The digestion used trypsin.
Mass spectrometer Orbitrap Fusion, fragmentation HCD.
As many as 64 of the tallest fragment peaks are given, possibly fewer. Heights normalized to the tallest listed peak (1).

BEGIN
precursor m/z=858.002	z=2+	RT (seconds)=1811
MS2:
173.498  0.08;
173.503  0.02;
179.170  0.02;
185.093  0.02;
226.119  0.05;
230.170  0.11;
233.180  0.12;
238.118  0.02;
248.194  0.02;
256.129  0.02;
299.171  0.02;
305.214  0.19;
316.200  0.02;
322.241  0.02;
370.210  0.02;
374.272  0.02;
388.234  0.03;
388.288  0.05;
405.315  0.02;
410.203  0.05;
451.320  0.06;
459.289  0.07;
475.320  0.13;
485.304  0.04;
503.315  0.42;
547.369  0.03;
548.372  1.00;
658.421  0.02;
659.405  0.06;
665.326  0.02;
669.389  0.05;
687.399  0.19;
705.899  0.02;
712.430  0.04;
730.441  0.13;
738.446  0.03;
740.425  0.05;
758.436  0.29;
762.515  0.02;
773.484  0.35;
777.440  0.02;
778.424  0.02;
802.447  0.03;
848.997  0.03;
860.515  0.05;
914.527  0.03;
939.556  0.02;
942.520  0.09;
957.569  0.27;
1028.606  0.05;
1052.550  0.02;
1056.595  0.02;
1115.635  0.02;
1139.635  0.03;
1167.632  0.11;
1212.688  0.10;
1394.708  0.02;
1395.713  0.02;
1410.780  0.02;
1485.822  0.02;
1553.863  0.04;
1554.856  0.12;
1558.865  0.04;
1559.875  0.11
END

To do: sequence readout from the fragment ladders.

The neutral mass is 1713.989 Da for the 2+ precursor at m/z 858.002.

y fragments, read from the C-terminus, starting with one water and one proton (19.018):
y1 451.320: +432.302 = K(+304.21)
y2 548.372: +97.052 = P
y4 773.484: +225.112 = a gap that may be P + Q (this step gives no order)
y5 860.515: +87.031 = S
y6 957.569: +97.054 = P
y7 1028.606: +71.037 = A
y8 1115.635: +87.029 = S
y9 1212.688: +97.053 = P
Taking the last y ion from MH+ leaves 502.31 = a gap that may be P + T, after taking off the terminal +304.21 (this step gives no order)

We read the b series from the N-terminus, starting from a proton (1.007):
b2 503.315: +502.308 = a gap that may be P + T, after taking off the terminal +304.21 (this step gives no order)
b4 687.399: +184.084 = a gap that may be P + S (this step gives no order)
b5 758.436: +71.037 = A
b7 942.520: +184.084 = a gap that may be P + S (this step gives no order)
b9 1167.632: +225.112 = a gap that may be P + Q (this step gives no order)
The last b ion falls 529.35 short of MH+ minus water, which corresponds to a gap that may be K(+304.21) + P (this step gives no order)

So far the sequence reads [gap 502.308]PSAPS[gap 225.112]PK[TMTpro], with masses in place of the unread parts.

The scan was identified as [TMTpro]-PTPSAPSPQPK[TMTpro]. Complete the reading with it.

The gap of 502.308 is [TMTpro]-PT, calculated 502.308.
The gap of 225.112 is PQ, calculated 225.111.
Calculated mass 1713.991 Da; observed 1713.989 Da.

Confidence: 0.99
Peaks accounted for: 185.093 int PS | 226.119 int PQ | 238.118 int PSA-H2O | 256.129 int PSA | 305.214 tag ion | 374.272 a1 | 410.203 int PSPQ | 451.320 y1 | 475.320 a2 | 485.304 b2-H2O | 503.315 b2 | 548.372 y2 | 658.421 y3-H2O | 659.405 y3-NH3 | 669.389 b4-H2O | 687.399 b4 | 730.441 a5 | 740.425 b5-H2O | 758.436 b5 | 773.484 y4 | 848.997 prec-H2O^2 | 860.515 y5 | 914.527 a7 | 939.556 y6-H2O | 942.520 b7 | 957.569 y6 | 1028.606 y7 | 1115.635 y8 | 1139.635 a9 | 1167.632 b9 | 1212.688 y9